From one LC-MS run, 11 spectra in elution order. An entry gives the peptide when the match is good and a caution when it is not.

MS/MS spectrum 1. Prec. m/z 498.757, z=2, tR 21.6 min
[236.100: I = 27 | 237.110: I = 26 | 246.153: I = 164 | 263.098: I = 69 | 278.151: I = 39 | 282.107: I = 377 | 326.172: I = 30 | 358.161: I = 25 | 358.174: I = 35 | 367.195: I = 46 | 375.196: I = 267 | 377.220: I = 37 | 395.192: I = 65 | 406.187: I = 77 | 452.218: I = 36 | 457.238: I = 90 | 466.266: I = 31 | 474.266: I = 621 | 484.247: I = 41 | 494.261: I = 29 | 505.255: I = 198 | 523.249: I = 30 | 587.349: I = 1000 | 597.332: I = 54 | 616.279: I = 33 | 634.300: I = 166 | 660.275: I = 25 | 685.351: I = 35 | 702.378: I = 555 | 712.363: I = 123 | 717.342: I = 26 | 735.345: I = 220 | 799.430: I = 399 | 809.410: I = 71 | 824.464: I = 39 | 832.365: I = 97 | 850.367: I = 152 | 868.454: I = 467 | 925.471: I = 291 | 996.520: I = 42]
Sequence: AGS(-h2o)PDIVEAR (fairly high)
Modifications: dehydration on S3 | Chemical formula: C42H69N13O15 | Calculated monoisotopic mass: 995.5036 Da
Assignments:
[236.100: I = 27 [?] | 237.110: I = 26 [?] | 246.153: I = 164 [y2] | 263.098: I = 69 [?] | 278.151: I = 39 [?] | 282.107: I = 377 [internal S(-h2o)PD] | 326.172: I = 30 [internal PDI] | 358.161: I = 25 [?] | 358.174: I = 35 [y3-NH3] | 367.195: I = 46 [?] | 375.196: I = 267 [y3] | 377.220: I = 37 [?] | 395.192: I = 65 [internal S(-h2o)PDI] | 406.187: I = 77 [?] | 452.218: I = 36 [?] | 457.238: I = 90 [y4-NH3] | 466.266: I = 31 [?] | 474.266: I = 621 [y4] | 484.247: I = 41 [?] | 494.261: I = 29 [?] | 505.255: I = 198 [?] | 523.249: I = 30 [b6] | 587.349: I = 1000 [y5] | 597.332: I = 54 [?] | 616.279: I = 33 [?] | 634.300: I = 166 [?] | 660.275: I = 25 [?] | 685.351: I = 35 [y6-NH3] | 702.378: I = 555 [y6] | 712.363: I = 123 [?] | 717.342: I = 26 [?] | 735.345: I = 220 [?] | 799.430: I = 399 [y7] | 809.410: I = 71 [?] | 824.464: I = 39 [?] | 832.365: I = 97 [?] | 850.367: I = 152 [?] | 868.454: I = 467 [y8] | 925.471: I = 291 [y9] | 996.520: I = 42 [?]]

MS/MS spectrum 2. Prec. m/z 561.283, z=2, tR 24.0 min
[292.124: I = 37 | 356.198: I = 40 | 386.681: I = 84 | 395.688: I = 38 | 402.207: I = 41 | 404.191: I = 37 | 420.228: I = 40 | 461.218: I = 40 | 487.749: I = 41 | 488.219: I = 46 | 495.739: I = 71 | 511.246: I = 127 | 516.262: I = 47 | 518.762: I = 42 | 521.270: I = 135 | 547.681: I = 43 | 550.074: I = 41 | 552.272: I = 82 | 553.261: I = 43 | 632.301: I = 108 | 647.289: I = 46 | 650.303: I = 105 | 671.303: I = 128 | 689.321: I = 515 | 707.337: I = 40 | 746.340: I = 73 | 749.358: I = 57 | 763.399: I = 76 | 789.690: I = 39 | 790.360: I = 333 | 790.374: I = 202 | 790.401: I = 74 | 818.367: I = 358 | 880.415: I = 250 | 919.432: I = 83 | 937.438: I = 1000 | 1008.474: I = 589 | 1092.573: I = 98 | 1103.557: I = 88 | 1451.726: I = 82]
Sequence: unidentified

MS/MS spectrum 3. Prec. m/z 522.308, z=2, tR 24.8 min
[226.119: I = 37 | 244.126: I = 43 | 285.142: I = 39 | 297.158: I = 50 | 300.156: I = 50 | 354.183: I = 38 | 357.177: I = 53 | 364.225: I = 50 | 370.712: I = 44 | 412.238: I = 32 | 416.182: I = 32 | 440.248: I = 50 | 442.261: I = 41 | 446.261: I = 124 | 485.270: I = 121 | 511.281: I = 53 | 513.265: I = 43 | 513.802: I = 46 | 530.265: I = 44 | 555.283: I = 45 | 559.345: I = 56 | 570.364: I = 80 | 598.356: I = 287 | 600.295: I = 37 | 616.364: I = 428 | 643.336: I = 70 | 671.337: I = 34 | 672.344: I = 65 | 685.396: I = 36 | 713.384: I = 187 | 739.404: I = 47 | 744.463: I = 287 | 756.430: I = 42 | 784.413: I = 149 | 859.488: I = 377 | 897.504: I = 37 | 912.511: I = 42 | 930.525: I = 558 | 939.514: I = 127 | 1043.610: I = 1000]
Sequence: LADKGLDALK (high)
Modifications: none | Chemical formula: C46H82N12O15 | Calculated monoisotopic mass: 1042.6023 Da
Assignments:
[226.119: I = 37 [?] | 244.126: I = 43 [?] | 285.142: I = 39 [?] | 297.158: I = 50 [?] | 300.156: I = 50 [b3] | 354.183: I = 38 [?] | 357.177: I = 53 [internal GLDA] | 364.225: I = 50 [y7-NH3^2+] | 370.712: I = 44 [?] | 412.238: I = 32 [?] | 416.182: I = 32 [?] | 440.248: I = 50 [b9-H2O^2+] | 442.261: I = 41 [?] | 446.261: I = 124 [y4] | 485.270: I = 121 [b5] | 511.281: I = 53 [?] | 513.265: I = 43 [?] | 513.802: I = 46 [?] | 530.265: I = 44 [?] | 555.283: I = 45 [?] | 559.345: I = 56 [y5] | 570.364: I = 80 [a6] | 598.356: I = 287 [b6] | 600.295: I = 37 [?] | 616.364: I = 428 [y6] | 643.336: I = 70 [?] | 671.337: I = 34 [?] | 672.344: I = 65 [?] | 685.396: I = 36 [?] | 713.384: I = 187 [b7] | 739.404: I = 47 [?] | 744.463: I = 287 [y7] | 756.430: I = 42 [?] | 784.413: I = 149 [b8] | 859.488: I = 377 [y8] | 897.504: I = 37 [b9] | 912.511: I = 42 [y9-H2O] | 930.525: I = 558 [y9] | 939.514: I = 127 [?] | 1043.610: I = 1000 [prec]]

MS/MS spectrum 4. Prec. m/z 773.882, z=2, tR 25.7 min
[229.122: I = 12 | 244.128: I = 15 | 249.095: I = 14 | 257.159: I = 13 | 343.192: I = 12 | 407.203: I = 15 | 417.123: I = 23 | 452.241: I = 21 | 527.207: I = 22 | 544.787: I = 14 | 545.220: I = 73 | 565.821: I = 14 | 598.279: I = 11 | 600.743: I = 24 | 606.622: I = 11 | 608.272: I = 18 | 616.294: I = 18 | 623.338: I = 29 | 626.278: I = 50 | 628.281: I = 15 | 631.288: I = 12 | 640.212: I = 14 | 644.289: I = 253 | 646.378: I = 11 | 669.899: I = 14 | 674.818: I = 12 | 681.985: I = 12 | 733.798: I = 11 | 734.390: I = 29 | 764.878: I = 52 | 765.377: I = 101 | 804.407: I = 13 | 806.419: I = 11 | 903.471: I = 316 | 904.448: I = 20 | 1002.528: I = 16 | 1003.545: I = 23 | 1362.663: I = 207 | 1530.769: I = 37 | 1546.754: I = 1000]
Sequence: EGDDKVPASQLMTR (fairly high)
Modifications: none | Chemical formula: C63H107N19O24S | Calculated monoisotopic mass: 1545.7457 Da
Assignments:
[229.122: I = 12 [?] | 244.128: I = 15 [?] | 249.095: I = 14 [?] | 257.159: I = 13 [?] | 343.192: I = 12 [?] | 407.203: I = 15 [y3] | 417.123: I = 23 [b4] | 452.241: I = 21 [y8^2+] | 527.207: I = 22 [b5-H2O] | 544.787: I = 14 [?] | 545.220: I = 73 [b5] | 565.821: I = 14 [y10^2+] | 598.279: I = 11 [?] | 600.743: I = 24 [?] | 606.622: I = 11 [?] | 608.272: I = 18 [?] | 616.294: I = 18 [a6] | 623.338: I = 29 [y11^2+] | 626.278: I = 50 [b6-H2O] | 628.281: I = 15 [?] | 631.288: I = 12 [?] | 640.212: I = 14 [?] | 644.289: I = 253 [b6] | 646.378: I = 11 [?] | 669.899: I = 14 [?] | 674.818: I = 12 [?] | 681.985: I = 12 [?] | 733.798: I = 11 [?] | 734.390: I = 29 [?] | 764.878: I = 52 [prec-H2O^2+] | 765.377: I = 101 [prec-NH3^2+] | 804.407: I = 13 [?] | 806.419: I = 11 [y7] | 903.471: I = 316 [y8] | 904.448: I = 20 [?] | 1002.528: I = 16 [y9] | 1003.545: I = 23 [?] | 1362.663: I = 207 [?] | 1530.769: I = 37 [?] | 1546.754: I = 1000 [prec]]

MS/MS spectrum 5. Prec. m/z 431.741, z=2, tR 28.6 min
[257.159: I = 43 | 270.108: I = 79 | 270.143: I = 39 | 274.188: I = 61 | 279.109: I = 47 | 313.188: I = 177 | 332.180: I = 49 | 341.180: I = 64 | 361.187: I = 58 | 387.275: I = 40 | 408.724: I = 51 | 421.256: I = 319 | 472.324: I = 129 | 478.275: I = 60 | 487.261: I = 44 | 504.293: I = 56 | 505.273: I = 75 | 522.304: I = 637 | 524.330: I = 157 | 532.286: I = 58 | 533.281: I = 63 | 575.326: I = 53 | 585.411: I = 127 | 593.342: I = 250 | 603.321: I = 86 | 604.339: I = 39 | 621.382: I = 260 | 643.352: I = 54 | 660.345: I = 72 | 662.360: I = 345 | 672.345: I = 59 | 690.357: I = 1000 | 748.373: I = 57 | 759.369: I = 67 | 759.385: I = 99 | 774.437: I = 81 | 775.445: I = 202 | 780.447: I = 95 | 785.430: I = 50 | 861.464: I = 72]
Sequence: SLS(-h2o)ATFVR (fairly high)
Modifications: dehydration on S3 | Chemical formula: C39H63N11O11 | Calculated monoisotopic mass: 861.4709 Da
Assignments:
[257.159: I = 43 [y2-NH3] | 270.108: I = 79 [?] | 270.143: I = 39 [b3] | 274.188: I = 61 [y2] | 279.109: I = 47 [?] | 313.188: I = 177 [a4] | 332.180: I = 49 [?] | 341.180: I = 64 [b4] | 361.187: I = 58 [?] | 387.275: I = 40 [?] | 408.724: I = 51 [?] | 421.256: I = 319 [y3] | 472.324: I = 129 [?] | 478.275: I = 60 [?] | 487.261: I = 44 [?] | 504.293: I = 56 [y4-H2O] | 505.273: I = 75 [y4-NH3] | 522.304: I = 637 [y4] | 524.330: I = 157 [?] | 532.286: I = 58 [?] | 533.281: I = 63 [?] | 575.326: I = 53 [y5-H2O] | 585.411: I = 127 [?] | 593.342: I = 250 [y5] | 603.321: I = 86 [?] | 604.339: I = 39 [?] | 621.382: I = 260 [?] | 643.352: I = 54 [?] | 660.345: I = 72 [?] | 662.360: I = 345 [y6] | 672.345: I = 59 [?] | 690.357: I = 1000 [?] | 748.373: I = 57 [?] | 759.369: I = 67 [?] | 759.385: I = 99 [?] | 774.437: I = 81 [?] | 775.445: I = 202 [y7] | 780.447: I = 95 [?] | 785.430: I = 50 [?] | 861.464: I = 72 [?]]

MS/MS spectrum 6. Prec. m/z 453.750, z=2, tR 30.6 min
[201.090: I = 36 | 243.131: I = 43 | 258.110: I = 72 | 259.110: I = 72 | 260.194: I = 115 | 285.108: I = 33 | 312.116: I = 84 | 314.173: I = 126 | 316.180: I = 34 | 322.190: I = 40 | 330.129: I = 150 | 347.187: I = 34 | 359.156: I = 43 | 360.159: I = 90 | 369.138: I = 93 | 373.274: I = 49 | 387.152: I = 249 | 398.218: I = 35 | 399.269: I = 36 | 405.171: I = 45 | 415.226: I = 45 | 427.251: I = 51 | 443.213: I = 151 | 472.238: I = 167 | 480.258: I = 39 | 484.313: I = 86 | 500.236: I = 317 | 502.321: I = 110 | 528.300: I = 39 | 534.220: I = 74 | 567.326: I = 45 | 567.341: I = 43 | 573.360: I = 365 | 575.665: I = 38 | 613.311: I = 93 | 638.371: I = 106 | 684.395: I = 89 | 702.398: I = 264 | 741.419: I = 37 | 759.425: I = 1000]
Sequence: FGEAEILK (high)
Modifications: none | Chemical formula: C42H67N9O13 | Calculated monoisotopic mass: 905.4858 Da
Assignments:
[201.090: I = 36 [?] | 243.131: I = 43 [internal EI] | 258.110: I = 72 [?] | 259.110: I = 72 [?] | 260.194: I = 115 [y2] | 285.108: I = 33 [?] | 312.116: I = 84 [internal EAE-H2O] | 314.173: I = 126 [?] | 316.180: I = 34 [?] | 322.190: I = 40 [?] | 330.129: I = 150 [internal EAE] | 347.187: I = 34 [?] | 359.156: I = 43 [?] | 360.159: I = 90 [?] | 369.138: I = 93 [?] | 373.274: I = 49 [y3] | 387.152: I = 249 [internal GEAE] | 398.218: I = 35 [?] | 399.269: I = 36 [?] | 405.171: I = 45 [b4] | 415.226: I = 45 [?] | 427.251: I = 51 [internal AEIL] | 443.213: I = 151 [internal EAEI] | 472.238: I = 167 [?] | 480.258: I = 39 [?] | 484.313: I = 86 [y4-H2O] | 500.236: I = 317 [?] | 502.321: I = 110 [y4] | 528.300: I = 39 [?] | 534.220: I = 74 [b5] | 567.326: I = 45 [?] | 567.341: I = 43 [?] | 573.360: I = 365 [y5] | 575.665: I = 38 [?] | 613.311: I = 93 [?] | 638.371: I = 106 [?] | 684.395: I = 89 [y6-H2O] | 702.398: I = 264 [y6] | 741.419: I = 37 [y7-H2O] | 759.425: I = 1000 [y7]]

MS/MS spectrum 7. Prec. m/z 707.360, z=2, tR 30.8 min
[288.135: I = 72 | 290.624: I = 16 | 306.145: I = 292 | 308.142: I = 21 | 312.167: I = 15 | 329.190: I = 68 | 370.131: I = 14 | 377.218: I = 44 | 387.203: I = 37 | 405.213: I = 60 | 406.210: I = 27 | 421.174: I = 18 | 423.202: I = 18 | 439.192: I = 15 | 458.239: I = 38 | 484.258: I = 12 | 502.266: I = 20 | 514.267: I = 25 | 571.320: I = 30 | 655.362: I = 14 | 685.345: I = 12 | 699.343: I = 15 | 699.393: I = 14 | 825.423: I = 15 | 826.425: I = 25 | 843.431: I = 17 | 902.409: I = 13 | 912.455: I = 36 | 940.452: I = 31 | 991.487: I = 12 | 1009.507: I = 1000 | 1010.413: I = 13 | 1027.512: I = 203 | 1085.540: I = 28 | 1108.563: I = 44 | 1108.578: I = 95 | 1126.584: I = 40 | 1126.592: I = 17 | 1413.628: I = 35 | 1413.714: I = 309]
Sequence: TGFVPS(-h2o)GSGAIEPGR (medium); TGFVPSGS(-h2o)GAIEPGR (very low)
Too few site-determining ions to place the modification firmly.
Assignments for the leading candidate:
[288.135: I = 72 [b3-H2O] | 290.624: I = 16 [?] | 306.145: I = 292 [b3] | 308.142: I = 21 [?] | 312.167: I = 15 [y3-NH3] | 329.190: I = 68 [y3] | 370.131: I = 14 [?] | 377.218: I = 44 [a4] | 387.203: I = 37 [b4-H2O] | 405.213: I = 60 [b4] | 406.210: I = 27 [?] | 421.174: I = 18 [?] | 423.202: I = 18 [?] | 439.192: I = 15 [internal PS(-h2o)GSGA] | 458.239: I = 38 [y4] | 484.258: I = 12 [b5-H2O] | 502.266: I = 20 [b5] | 514.267: I = 25 [?] | 571.320: I = 30 [y5] | 655.362: I = 14 [?] | 685.345: I = 12 [?] | 699.343: I = 15 [?] | 699.393: I = 14 [?] | 825.423: I = 15 [y9-H2O] | 826.425: I = 25 [?] | 843.431: I = 17 [y9] | 902.409: I = 13 [?] | 912.455: I = 36 [y10] | 940.452: I = 31 [?] | 991.487: I = 12 [y11-H2O] | 1009.507: I = 1000 [y11] | 1010.413: I = 13 [?] | 1027.512: I = 203 [?] | 1085.540: I = 28 [b12] | 1108.563: I = 44 [?] | 1108.578: I = 95 [y12] | 1126.584: I = 40 [?] | 1126.592: I = 17 [?] | 1413.628: I = 35 [?] | 1413.714: I = 309 [prec]]

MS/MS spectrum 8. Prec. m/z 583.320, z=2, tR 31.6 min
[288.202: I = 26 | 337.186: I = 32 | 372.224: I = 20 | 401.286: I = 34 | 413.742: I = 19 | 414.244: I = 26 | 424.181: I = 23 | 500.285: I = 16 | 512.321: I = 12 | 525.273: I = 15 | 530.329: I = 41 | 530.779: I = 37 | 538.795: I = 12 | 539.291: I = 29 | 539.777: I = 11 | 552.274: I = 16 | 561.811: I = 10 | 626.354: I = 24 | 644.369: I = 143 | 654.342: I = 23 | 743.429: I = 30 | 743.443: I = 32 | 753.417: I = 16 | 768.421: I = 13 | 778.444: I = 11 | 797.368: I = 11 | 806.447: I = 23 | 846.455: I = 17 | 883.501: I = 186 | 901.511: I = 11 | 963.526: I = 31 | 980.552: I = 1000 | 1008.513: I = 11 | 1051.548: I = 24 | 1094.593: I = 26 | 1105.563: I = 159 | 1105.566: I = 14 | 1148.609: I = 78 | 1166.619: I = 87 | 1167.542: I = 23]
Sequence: ANPGT(-h2o)VNELLR (fairly high)
Modifications: dehydration on T5 | Chemical formula: C50H84N16O16 | Calculated monoisotopic mass: 1164.6251 Da
Assignments:
[288.202: I = 26 [y2] | 337.186: I = 32 [internal PGT(-h2o)V] | 372.224: I = 20 [y6^2+] | 401.286: I = 34 [y3] | 413.742: I = 19 [y7^2+] | 414.244: I = 26 [?] | 424.181: I = 23 [?] | 500.285: I = 16 [?] | 512.321: I = 12 [y4-H2O] | 525.273: I = 15 [?] | 530.329: I = 41 [y4] | 530.779: I = 37 [?] | 538.795: I = 12 [y10-H2O^2+] | 539.291: I = 29 [y10-NH3^2+] | 539.777: I = 11 [?] | 552.274: I = 16 [?] | 561.811: I = 10 [?] | 626.354: I = 24 [y5-H2O] | 644.369: I = 143 [y5] | 654.342: I = 23 [?] | 743.429: I = 30 [?] | 743.443: I = 32 [y6] | 753.417: I = 16 [?] | 768.421: I = 13 [?] | 778.444: I = 11 [?] | 797.368: I = 11 [?] | 806.447: I = 23 [?] | 846.455: I = 17 [?] | 883.501: I = 186 [y8] | 901.511: I = 11 [?] | 963.526: I = 31 [y9-NH3] | 980.552: I = 1000 [y9] | 1008.513: I = 11 [?] | 1051.548: I = 24 [?] | 1094.593: I = 26 [y10] | 1105.563: I = 159 [?] | 1105.566: I = 14 [?] | 1148.609: I = 78 [?] | 1166.619: I = 87 [?] | 1167.542: I = 23 [?]]

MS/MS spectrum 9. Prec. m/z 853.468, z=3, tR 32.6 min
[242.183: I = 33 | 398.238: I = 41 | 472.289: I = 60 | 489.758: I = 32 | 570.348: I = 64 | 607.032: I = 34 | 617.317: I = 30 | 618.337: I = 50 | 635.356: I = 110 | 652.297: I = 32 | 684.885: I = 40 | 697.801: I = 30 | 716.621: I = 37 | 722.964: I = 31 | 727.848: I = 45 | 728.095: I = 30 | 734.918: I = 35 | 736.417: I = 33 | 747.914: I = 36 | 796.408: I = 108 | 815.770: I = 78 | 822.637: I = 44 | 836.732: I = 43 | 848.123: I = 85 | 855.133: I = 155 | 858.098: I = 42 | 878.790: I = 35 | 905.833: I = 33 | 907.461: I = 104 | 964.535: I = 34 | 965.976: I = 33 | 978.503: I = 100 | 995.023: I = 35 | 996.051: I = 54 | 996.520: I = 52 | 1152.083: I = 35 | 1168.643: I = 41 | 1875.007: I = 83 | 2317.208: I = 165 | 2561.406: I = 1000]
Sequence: IKGASIN(deam)GVKPTAQTIASGQYPLSR (low); IKGASINGVKPTAQ(deam)TIASGQYPLSR (very low)
Too few site-determining ions to place the modification firmly.
Assignments for the leading candidate:
[242.183: I = 33 [b2] | 398.238: I = 41 [internal KPTA] | 472.289: I = 60 [y4] | 489.758: I = 32 [y9^2+] | 570.348: I = 64 [?] | 607.032: I = 34 [?] | 617.317: I = 30 [?] | 618.337: I = 50 [y5-NH3] | 635.356: I = 110 [y5] | 652.297: I = 32 [?] | 684.885: I = 40 [?] | 697.801: I = 30 [?] | 716.621: I = 37 [?] | 722.964: I = 31 [?] | 727.848: I = 45 [?] | 728.095: I = 30 [?] | 734.918: I = 35 [?] | 736.417: I = 33 [?] | 747.914: I = 36 [?] | 796.408: I = 108 [?] | 815.770: I = 78 [y24^3+] | 822.637: I = 44 [?] | 836.732: I = 43 [?] | 848.123: I = 85 [?] | 855.133: I = 155 [?] | 858.098: I = 42 [?] | 878.790: I = 35 [?] | 905.833: I = 33 [?] | 907.461: I = 104 [y8] | 964.535: I = 34 [?] | 965.976: I = 33 [?] | 978.503: I = 100 [y9] | 995.023: I = 35 [y19^2+] | 996.051: I = 54 [?] | 996.520: I = 52 [?] | 1152.083: I = 35 [?] | 1168.643: I = 41 [?] | 1875.007: I = 83 [?] | 2317.208: I = 165 [y23] | 2561.406: I = 1000 [?]]

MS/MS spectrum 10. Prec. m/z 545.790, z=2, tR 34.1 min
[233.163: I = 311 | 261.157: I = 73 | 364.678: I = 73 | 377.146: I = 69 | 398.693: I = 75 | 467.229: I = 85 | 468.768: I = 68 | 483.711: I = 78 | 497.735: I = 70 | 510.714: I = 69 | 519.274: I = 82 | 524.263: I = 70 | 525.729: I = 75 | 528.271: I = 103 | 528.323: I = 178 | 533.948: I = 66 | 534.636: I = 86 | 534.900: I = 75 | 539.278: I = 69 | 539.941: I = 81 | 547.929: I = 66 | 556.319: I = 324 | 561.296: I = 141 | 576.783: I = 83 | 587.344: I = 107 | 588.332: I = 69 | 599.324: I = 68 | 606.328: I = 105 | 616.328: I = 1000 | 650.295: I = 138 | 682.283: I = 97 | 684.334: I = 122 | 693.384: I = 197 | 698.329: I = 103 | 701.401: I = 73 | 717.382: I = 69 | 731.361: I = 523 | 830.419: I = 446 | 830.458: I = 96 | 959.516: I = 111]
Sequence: FLVDPVDGTK (medium)
Assignments:
[233.163: I = 311 [a2] | 261.157: I = 73 [b2] | 364.678: I = 73 [?] | 377.146: I = 69 [?] | 398.693: I = 75 [?] | 467.229: I = 85 [?] | 468.768: I = 68 [?] | 483.711: I = 78 [?] | 497.735: I = 70 [?] | 510.714: I = 69 [?] | 519.274: I = 82 [y5] | 524.263: I = 70 [?] | 525.729: I = 75 [?] | 528.271: I = 103 [?] | 528.323: I = 178 [?] | 533.948: I = 66 [?] | 534.636: I = 86 [?] | 534.900: I = 75 [?] | 539.278: I = 69 [?] | 539.941: I = 81 [?] | 547.929: I = 66 [?] | 556.319: I = 324 [?] | 561.296: I = 141 [?] | 576.783: I = 83 [?] | 587.344: I = 107 [?] | 588.332: I = 69 [?] | 599.324: I = 68 [?] | 606.328: I = 105 [?] | 616.328: I = 1000 [y6] | 650.295: I = 138 [?] | 682.283: I = 97 [?] | 684.334: I = 122 [?] | 693.384: I = 197 [?] | 698.329: I = 103 [?] | 701.401: I = 73 [?] | 717.382: I = 69 [?] | 731.361: I = 523 [y7] | 830.419: I = 446 [y8] | 830.458: I = 96 [?] | 959.516: I = 111 [?]]

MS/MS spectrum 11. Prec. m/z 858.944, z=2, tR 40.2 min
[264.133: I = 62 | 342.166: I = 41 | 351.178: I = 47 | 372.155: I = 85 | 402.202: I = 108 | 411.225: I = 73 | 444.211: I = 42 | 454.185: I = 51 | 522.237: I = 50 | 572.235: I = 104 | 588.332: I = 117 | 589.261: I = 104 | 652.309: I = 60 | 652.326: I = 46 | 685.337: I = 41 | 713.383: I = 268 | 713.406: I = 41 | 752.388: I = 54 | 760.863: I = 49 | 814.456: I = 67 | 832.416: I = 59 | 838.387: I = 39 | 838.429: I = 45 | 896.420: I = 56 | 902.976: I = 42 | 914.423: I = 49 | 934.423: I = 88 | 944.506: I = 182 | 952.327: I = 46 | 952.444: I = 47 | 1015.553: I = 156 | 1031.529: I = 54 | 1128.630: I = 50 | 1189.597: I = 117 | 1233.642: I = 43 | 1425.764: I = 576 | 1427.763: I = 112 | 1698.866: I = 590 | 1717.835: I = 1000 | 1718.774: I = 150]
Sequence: QYPAELAEQVQ(deam)AGLAK (medium); QYPAELAEQ(deam)VQAGLAK (very low)
Too few site-determining ions to place the modification firmly.
Assignments for the leading candidate:
[264.133: I = 62 [a2] | 342.166: I = 41 [?] | 351.178: I = 47 [?] | 372.155: I = 85 [b3-NH3] | 402.202: I = 108 [?] | 411.225: I = 73 [internal PAEL] | 444.211: I = 42 [?] | 454.185: I = 51 [?] | 522.237: I = 50 [?] | 572.235: I = 104 [b5-NH3] | 588.332: I = 117 [y6] | 589.261: I = 104 [b5] | 652.309: I = 60 [?] | 652.326: I = 46 [?] | 685.337: I = 41 [?] | 713.383: I = 268 [y14^2+] | 713.406: I = 41 [?] | 752.388: I = 54 [?] | 760.863: I = 49 [?] | 814.456: I = 67 [?] | 832.416: I = 59 [?] | 838.387: I = 39 [?] | 838.429: I = 45 [?] | 896.420: I = 56 [?] | 902.976: I = 42 [?] | 914.423: I = 49 [?] | 934.423: I = 88 [?] | 944.506: I = 182 [y9] | 952.327: I = 46 [?] | 952.444: I = 47 [?] | 1015.553: I = 156 [y10] | 1031.529: I = 54 [?] | 1128.630: I = 50 [y11] | 1189.597: I = 117 [?] | 1233.642: I = 43 [?] | 1425.764: I = 576 [y14] | 1427.763: I = 112 [?] | 1698.866: I = 590 [?] | 1717.835: I = 1000 [?] | 1718.774: I = 150 [?]]

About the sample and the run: The sample under study is from Caulobacter vibrioides NA1000. Recorded for this sample: strain: NA1000; material: whole cells. The peptides come from proteins digested with trypsin. Instrument | timsTOF Pro.